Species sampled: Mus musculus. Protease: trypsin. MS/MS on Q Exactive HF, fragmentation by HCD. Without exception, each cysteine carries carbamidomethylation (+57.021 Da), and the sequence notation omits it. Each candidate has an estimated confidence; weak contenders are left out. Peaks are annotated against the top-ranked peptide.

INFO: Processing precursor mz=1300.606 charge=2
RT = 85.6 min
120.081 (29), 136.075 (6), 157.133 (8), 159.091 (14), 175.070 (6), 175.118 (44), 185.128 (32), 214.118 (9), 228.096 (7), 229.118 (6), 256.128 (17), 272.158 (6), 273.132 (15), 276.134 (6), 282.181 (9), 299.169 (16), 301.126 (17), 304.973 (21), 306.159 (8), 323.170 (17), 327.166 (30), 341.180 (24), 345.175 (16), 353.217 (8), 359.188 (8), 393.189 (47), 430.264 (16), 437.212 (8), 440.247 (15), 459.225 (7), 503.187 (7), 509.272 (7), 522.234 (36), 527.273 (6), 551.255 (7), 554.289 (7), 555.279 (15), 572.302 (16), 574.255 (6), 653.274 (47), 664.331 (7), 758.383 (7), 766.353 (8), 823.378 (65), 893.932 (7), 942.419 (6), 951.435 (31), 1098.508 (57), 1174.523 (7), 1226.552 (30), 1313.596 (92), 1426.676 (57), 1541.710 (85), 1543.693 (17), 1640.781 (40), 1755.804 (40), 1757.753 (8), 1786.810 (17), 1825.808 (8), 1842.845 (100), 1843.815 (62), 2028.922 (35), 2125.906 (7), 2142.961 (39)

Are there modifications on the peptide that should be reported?
No, none to report.

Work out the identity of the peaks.
175.12 y1, 306.16 y2, 393.19 y3, 522.23 y4, 653.27 y5, 766.35 y6, 823.38 y7, 951.44 y8, 1098.51 y9, 1226.55 y10, 1313.60 y11, 1426.68 y12, 1541.71 y13, 1640.78 y14, 1755.80 y15, 1842.85 y16, 2028.92 y17, 2142.96 y18, 185.13 b2, 272.16 b3, 359.19 b4, 572.30 b6, 758.38 b7, 1174.52 b11, 1825.81 y16-NH3, 2125.91 y18-NH3, 341.18 b4-H2O, 440.25 b5-H2O, 554.29 b6-H2O, 555.28 b6-NH3, 942.42 b9-H2O, 157.13 a2, 175.07 int(SS), 214.12 int(VN), 229.12 int(DL), 276.13 int(QF), 299.17 int(QGL), 345.18 int(ASSV), 503.19 int(NWSD), 120.08 imm F, 159.09 imm W

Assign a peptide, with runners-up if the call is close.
{"IASSVNWSDVDLSQFQGLMESMR": "99%"}

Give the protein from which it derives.
Forkhead box protein J3 (Foxj3, Q8BUR3), residues 470 to 492.

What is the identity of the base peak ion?
m/z 1842.845 is y16: the last 16 residues (SDVDLSQFQGLMESMR), charge 1+.

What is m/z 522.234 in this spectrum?
What appears at m/z 522.234 is y4, namely the last 4 residues (ESMR), charge 1+.

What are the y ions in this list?
y1, y2, y3, y4, y5, y6, y7, y8, y9, y10, y11, y12, y13, y14, y15, y16, y17 and y18.